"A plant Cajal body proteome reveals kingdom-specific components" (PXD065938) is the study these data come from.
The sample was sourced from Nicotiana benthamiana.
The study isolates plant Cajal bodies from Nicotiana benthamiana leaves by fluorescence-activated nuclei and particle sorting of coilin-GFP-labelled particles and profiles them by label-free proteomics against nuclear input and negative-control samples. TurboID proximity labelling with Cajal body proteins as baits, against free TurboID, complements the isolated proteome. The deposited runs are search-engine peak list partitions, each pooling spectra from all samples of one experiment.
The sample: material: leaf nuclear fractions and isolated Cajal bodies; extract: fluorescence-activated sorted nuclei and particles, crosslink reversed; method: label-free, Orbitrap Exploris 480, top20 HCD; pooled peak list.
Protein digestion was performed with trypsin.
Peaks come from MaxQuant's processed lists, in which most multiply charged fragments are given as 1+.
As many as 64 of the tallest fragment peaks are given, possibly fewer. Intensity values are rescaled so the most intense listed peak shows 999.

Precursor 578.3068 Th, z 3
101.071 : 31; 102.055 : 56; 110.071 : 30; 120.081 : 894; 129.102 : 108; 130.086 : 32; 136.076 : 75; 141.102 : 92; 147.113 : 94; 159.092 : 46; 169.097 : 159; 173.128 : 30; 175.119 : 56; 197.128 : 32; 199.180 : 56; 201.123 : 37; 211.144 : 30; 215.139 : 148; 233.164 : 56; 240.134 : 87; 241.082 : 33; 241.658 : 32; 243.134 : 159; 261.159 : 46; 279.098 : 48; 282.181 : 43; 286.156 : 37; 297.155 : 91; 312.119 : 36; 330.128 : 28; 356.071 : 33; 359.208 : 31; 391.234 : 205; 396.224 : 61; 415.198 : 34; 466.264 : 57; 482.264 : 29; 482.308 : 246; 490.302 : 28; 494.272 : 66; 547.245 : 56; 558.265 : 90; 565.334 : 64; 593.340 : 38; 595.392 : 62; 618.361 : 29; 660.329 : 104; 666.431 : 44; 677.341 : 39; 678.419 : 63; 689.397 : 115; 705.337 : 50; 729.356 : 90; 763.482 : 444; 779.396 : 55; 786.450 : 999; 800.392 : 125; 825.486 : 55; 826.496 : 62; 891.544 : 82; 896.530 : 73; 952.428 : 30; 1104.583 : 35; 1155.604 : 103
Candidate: LEPAAFGGGFPAQVPFK (confidence 0.99)
PTMs: none
Chemical formula: C84H121N19O21
Theoretical neutral mass: 1731.8984 Da
Backbone bonds with an ion: 10 of 16
Measured neutral mass: 1731.899 Da
Residues the ladder does not order: L1-E2, P3-A5, P15-F16
Peak annotations: 101.071 imm Q, 102.055 imm E, 120.081 imm F, 129.102 y1-H2O, 130.086 y1-NH3, 141.102 PA-CO internal, 147.113 y1, 169.097 PA internal, 197.128 VP internal, 215.139 a2, 240.134 PAA internal, 243.134 b2, 297.155 PAQ internal, 391.234 y3, 396.224 PAQV internal, 482.264 b5, 490.302 y4, 618.361 y5, 689.397 y6, 786.450 y7, 800.392 b9, 1104.583 y11